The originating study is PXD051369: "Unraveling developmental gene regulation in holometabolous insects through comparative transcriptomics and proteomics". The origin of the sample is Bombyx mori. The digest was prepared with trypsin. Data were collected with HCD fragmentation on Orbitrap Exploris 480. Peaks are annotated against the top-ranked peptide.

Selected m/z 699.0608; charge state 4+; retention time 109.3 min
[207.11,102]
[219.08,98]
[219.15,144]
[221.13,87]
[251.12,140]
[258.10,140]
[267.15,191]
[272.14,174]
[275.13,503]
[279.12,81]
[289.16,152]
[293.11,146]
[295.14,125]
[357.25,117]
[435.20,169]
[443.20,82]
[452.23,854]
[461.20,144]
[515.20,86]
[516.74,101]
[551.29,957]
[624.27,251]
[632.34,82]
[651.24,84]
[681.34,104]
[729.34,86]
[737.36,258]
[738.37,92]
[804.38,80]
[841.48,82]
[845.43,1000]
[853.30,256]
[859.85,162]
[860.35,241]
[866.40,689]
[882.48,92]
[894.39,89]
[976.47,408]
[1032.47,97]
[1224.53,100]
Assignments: no assignments
First choice: unassigned